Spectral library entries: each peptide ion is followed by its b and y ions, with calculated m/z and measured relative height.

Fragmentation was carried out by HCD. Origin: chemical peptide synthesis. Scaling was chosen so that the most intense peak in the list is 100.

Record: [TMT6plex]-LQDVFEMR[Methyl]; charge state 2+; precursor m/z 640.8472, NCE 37
* mz=320.175 int=100 = y2
* mz=189.135 int=78 = y1
* mz=586.340 int=78 = b3
* mz=961.519 int=54 = b6
* mz=695.354 int=48 = y5
* mz=685.408 int=42 = b4
* mz=343.254 int=34 = b1
* mz=832.477 int=29 = b5
* mz=938.440 int=22 = y7
* mz=471.313 int=16 = b2
* mz=810.381 int=10 = y6
* mz=1092.560 int=9 = b7
* mz=596.286 int=6 = y4
* mz=449.218 int=3 = y3

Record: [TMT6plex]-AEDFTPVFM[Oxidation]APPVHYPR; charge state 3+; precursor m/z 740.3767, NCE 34
* mz=865.468 int=100 = y7
* mz=793.393 int=86 = b5
* mz=433.238 int=65 = y7 2+
* mz=989.514 int=44 = b7
* mz=768.415 int=32 = y6
* mz=936.505 int=30 = y8
* mz=545.277 int=24 = b3
* mz=692.345 int=24 = b4
* mz=272.172 int=12 = y2
* mz=572.294 int=11 = y4
* mz=1083.540 int=11 = y9
* mz=1136.583 int=11 = b8
* mz=384.711 int=10 = y6 2+
* mz=435.235 int=10 = y3
* mz=615.808 int=7 = y10 2+
* mz=1230.609 int=7 = y10
* mz=468.756 int=5 = y8 2+
* mz=671.362 int=5 = y5
* mz=1354.655 int=5 = b10
* mz=175.119 int=4 = y1
* mz=430.250 int=4 = b2
* mz=542.274 int=4 = y9 2+
* mz=713.869 int=4 = y12 2+
* mz=1283.618 int=4 = b9
* mz=286.651 int=3 = y4 2+
* mz=890.446 int=3 = b6
* mz=301.207 int=2 = b1
* mz=665.342 int=2 = y11 2+

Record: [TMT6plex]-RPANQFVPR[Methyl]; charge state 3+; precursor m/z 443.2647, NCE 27
* mz=521.803 int=100 = b7 2+
* mz=286.187 int=56 = y2
* mz=532.324 int=52 = y4
* mz=385.256 int=47 = y3
* mz=472.269 int=47 = b6 2+
* mz=660.383 int=35 = y5
* mz=334.706 int=31 = b4 2+
* mz=398.735 int=28 = b5 2+
* mz=189.135 int=27 = y1
* mz=386.271 int=10 = b1
* mz=570.330 int=10 = b8 2+
* mz=471.761 int=9 = y8 2+
* mz=193.639 int=6 = b1 2+
* mz=774.426 int=6 = y6
* mz=277.684 int=5 = b3 2+
* mz=943.531 int=5 = b6
* mz=554.361 int=4 = b3

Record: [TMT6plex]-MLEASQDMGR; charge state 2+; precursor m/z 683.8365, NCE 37
* mz=363.181 int=100 = y3
* mz=603.337 int=41 = b3
* mz=1004.492 int=41 = b7
* mz=361.211 int=38 = b1
* mz=175.119 int=36 = y1
* mz=1006.462 int=26 = y9
* mz=674.374 int=24 = b4
* mz=474.295 int=22 = b2
* mz=764.336 int=22 = y7
* mz=761.406 int=16 = b5
* mz=893.378 int=13 = y8
* mz=232.140 int=7 = y2
* mz=693.298 int=7 = y6
* mz=478.208 int=6 = y4
* mz=889.465 int=6 = b6
* mz=1135.532 int=3 = b8
* mz=606.266 int=2 = y5
* mz=347.153 int=1 = y6 2+

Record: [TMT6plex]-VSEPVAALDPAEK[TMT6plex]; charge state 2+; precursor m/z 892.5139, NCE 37
* mz=673.408 int=100 = y4
* mz=545.313 int=36 = b3
* mz=1111.620 int=26 = b9
* mz=376.276 int=24 = y1
* mz=329.239 int=22 = b1
* mz=416.271 int=16 = b2
* mz=812.472 int=14 = b6
* mz=741.434 int=13 = b5
* mz=883.509 int=13 = b7
* mz=505.318 int=9 = y2
* mz=642.366 int=8 = b4
* mz=788.435 int=8 = y5
* mz=1239.715 int=8 = y10
* mz=972.556 int=5 = y7
* mz=996.593 int=5 = b8
* mz=1043.593 int=5 = y8
* mz=901.519 int=4 = y6
* mz=576.355 int=3 = y3
* mz=1455.789 int=3 = y12
* mz=1408.752 int=1 = b12

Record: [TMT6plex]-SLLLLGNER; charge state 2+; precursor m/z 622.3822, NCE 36
* mz=656.454 int=100 = b4
* mz=543.370 int=81 = b3
* mz=175.119 int=68 = y1
* mz=769.539 int=42 = b5
* mz=430.286 int=38 = b2
* mz=317.202 int=37 = b1
* mz=701.394 int=32 = y6
* mz=814.478 int=32 = y7
* mz=927.562 int=30 = y8
* mz=826.560 int=24 = b6
* mz=588.310 int=22 = y5
* mz=1069.646 int=21 = b8
* mz=475.226 int=20 = y4
* mz=940.603 int=17 = b7
* mz=304.162 int=6 = y2
* mz=418.204 int=1 = y3

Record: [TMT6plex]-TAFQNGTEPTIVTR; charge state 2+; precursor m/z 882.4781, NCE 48
* mz=331.218 int=100 = b1
* mz=402.255 int=95 = b2
* mz=175.119 int=73 = y1
* mz=549.323 int=51 = b3
* mz=686.420 int=37 = y6
* mz=677.382 int=27 = b4
* mz=276.167 int=19 = y2
* mz=791.425 int=14 = b5
* mz=375.235 int=12 = y3
* mz=848.446 int=11 = b6
* mz=488.319 int=9 = y4
* mz=1078.537 int=7 = b8
* mz=949.494 int=6 = b7
* mz=589.367 int=3 = y5
* mz=815.462 int=3 = y7
* mz=973.531 int=3 = y9
* mz=916.510 int=2 = y8
* mz=1087.574 int=2 = y10
* mz=1433.738 int=1 = y13

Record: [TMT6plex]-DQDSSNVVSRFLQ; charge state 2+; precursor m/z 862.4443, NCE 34
* mz=588.283 int=100 = b3
* mz=345.197 int=79 = b1
* mz=1136.606 int=61 = y10
* mz=659.333 int=52 = b10 2+
* mz=876.390 int=51 = b6
* mz=975.458 int=40 = b7
* mz=789.410 int=36 = b12 2+
* mz=147.076 int=27 = y1
* mz=732.868 int=26 = b11 2+
* mz=1379.691 int=23 = y12
* mz=473.256 int=22 = b2
* mz=1074.526 int=20 = b8
* mz=260.160 int=16 = y2
* mz=650.362 int=16 = y5
* mz=675.315 int=13 = b4
* mz=1251.633 int=12 = y11
* mz=749.430 int=11 = y6
* mz=762.347 int=11 = b5
* mz=962.542 int=9 = y8
* mz=1049.574 int=8 = y9
* mz=563.330 int=6 = y4
* mz=848.499 int=6 = y7
* mz=1161.558 int=6 = b9
* mz=407.229 int=4 = y3

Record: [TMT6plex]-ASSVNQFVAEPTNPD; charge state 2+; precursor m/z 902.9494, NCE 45
* mz=231.098 int=100 = y2
* mz=816.441 int=86 = b6
* mz=475.271 int=85 = b3
* mz=574.340 int=68 = b4
* mz=688.383 int=67 = b5
* mz=301.207 int=35 = b1
* mz=388.239 int=31 = b2
* mz=963.510 int=30 = b7
* mz=1062.578 int=9 = b8
* mz=345.140 int=5 = y3
* mz=1133.615 int=3 = b9

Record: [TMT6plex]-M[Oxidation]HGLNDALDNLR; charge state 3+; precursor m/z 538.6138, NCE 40
* mz=257.636 int=100 = b2 2+
* mz=286.147 int=74 = b3 2+
* mz=402.246 int=70 = y3
* mz=701.394 int=59 = y6
* mz=175.119 int=52 = y1
* mz=517.273 int=50 = y4
* mz=630.357 int=49 = y5
* mz=930.464 int=32 = y8
* mz=816.421 int=28 = y7
* mz=377.206 int=23 = b1
* mz=571.286 int=22 = b3
* mz=457.224 int=21 = b6 2+
* mz=913.440 int=15 = b6
* mz=514.265 int=12 = b2
* mz=288.203 int=10 = y2
* mz=399.710 int=9 = b5 2+
* mz=342.689 int=6 = b4 2+
* mz=684.370 int=6 = b4
* mz=798.413 int=4 = b5
* mz=1043.548 int=4 = y9
* mz=1100.569 int=4 = y10
* mz=492.742 int=3 = b7 2+
* mz=259.140 int=1 = y4 2+
* mz=619.318 int=1 = y11 2+

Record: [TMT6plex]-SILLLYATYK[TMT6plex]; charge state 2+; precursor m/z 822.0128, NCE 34
* mz=874.487 int=100 = y5
* mz=656.454 int=95 = b4
* mz=543.370 int=94 = b3
* mz=769.539 int=86 = b5
* mz=987.571 int=65 = y6
* mz=430.286 int=59 = b2
* mz=376.276 int=56 = y1
* mz=711.424 int=56 = y4
* mz=317.202 int=51 = b1
* mz=640.387 int=47 = y3
* mz=539.339 int=36 = y2
* mz=1100.655 int=35 = y7
* mz=1213.739 int=32 = y8
* mz=932.602 int=29 = b6
* mz=1003.639 int=25 = b7
* mz=1104.687 int=15 = b8
* mz=1326.823 int=12 = y9

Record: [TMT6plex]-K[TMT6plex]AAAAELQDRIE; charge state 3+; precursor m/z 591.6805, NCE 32
* mz=500.813 int=100 = b6 2+
* mz=678.898 int=59 = b9 2+
* mz=365.255 int=56 = b3 2+
* mz=417.246 int=53 = y3
* mz=400.773 int=47 = b4 2+
* mz=557.355 int=47 = b7 2+
* mz=436.292 int=36 = b5 2+
* mz=621.385 int=30 = b8 2+
* mz=773.415 int=25 = y6
* mz=329.736 int=23 = b2 2+
* mz=294.218 int=19 = b1 2+
* mz=973.495 int=16 = y8
* mz=1044.532 int=16 = y9
* mz=660.331 int=14 = y5
* mz=902.458 int=11 = y7
* mz=1186.606 int=9 = y11
* mz=532.273 int=6 = y4
* mz=1115.569 int=6 = y10
* mz=261.145 int=5 = y2
* mz=587.428 int=5 = b1
* mz=1000.619 int=5 = b6
* mz=871.577 int=3 = b5
* mz=658.465 int=2 = b2
* mz=729.502 int=2 = b3
* mz=1113.703 int=2 = b7

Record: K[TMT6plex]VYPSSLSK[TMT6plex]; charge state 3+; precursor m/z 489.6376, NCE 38
* mz=457.334 int=100 = b2
* mz=463.308 int=94 = y2
* mz=620.397 int=70 = b3
* mz=376.276 int=46 = y1
* mz=750.456 int=34 = y5
* mz=663.424 int=30 = y4
* mz=576.392 int=27 = y3
* mz=847.509 int=16 = y6
* mz=424.258 int=10 = y6 2+
* mz=891.514 int=3 = b6